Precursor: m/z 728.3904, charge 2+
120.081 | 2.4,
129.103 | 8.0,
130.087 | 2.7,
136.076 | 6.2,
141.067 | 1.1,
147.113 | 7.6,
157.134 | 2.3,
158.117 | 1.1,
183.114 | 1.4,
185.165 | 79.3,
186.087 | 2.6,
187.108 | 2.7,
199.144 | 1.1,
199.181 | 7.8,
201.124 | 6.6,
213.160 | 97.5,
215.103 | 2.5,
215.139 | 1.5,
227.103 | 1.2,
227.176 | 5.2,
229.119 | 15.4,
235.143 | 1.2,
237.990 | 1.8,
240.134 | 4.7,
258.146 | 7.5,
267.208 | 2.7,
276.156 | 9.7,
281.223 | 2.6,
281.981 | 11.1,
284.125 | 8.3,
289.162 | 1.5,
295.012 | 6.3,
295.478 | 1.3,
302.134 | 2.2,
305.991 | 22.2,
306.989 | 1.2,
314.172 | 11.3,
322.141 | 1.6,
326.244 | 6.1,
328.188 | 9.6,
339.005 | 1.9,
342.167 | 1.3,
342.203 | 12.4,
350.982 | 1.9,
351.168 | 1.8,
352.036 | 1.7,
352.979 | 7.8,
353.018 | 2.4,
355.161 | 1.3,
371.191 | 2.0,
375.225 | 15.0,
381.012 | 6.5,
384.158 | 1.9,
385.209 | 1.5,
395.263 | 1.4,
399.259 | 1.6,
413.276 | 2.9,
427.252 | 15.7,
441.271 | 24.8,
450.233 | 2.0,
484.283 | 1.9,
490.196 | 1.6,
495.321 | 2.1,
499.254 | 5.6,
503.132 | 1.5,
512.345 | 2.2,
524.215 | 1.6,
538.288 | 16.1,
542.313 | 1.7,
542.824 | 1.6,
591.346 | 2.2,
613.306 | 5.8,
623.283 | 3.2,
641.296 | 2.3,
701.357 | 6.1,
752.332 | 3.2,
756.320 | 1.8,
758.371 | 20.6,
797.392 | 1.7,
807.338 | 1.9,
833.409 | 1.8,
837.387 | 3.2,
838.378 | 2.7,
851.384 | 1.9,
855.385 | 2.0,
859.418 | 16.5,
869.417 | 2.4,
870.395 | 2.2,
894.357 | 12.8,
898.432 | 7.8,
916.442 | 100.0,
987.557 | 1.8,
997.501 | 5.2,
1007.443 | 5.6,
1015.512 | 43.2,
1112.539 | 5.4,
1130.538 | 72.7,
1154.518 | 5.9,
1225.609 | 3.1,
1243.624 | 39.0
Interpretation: VLIDVGTGYYVEK (99%)
Formula: C68H106N14O21
Error: +0.4 ppm
Backbone bonds with an ion: 11 of 12
Protein: Prefoldin subunit 5 (PFDN5, Q99471)
Position in protein: 82-94
Organism: Homo sapiens
Residues whose order the peaks leave open: V1-L2
Peak assignments: y1-H2O = 129.103, y1-NH3 = 130.087, immonium Y = 136.076, y1 = 147.113, a2 = 185.165, int(DV-CO) = 187.108, int(LI-CO) = 199.181, int(ID-CO) = 201.124, b2 = 213.160, int(DV) = 215.103, int(LI) = 227.176, int(ID) = 229.119, y2-H2O = 258.146, y2 = 276.156, int(TGY) = 322.141, b3 = 326.244, int(IDV) = 328.188, int(LID) = 342.203, y3 = 375.225, int(GYY) = 384.158, int(IDVG) = 385.209, a4 = 413.276, b4 = 441.271, y9-H2O^2+ = 499.254, y4 = 538.288, y11-H2O^2+ = 613.306, y5 = 701.357, y6 = 758.371, y7 = 859.418, y8-H2O = 898.432, y8 = 916.442, y9-H2O = 997.501, y9 = 1015.512, y10 = 1130.538, y11-H2O = 1225.609, y11 = 1243.624

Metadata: Origin (species): Homo sapiens. Fragmentation mode: HCD.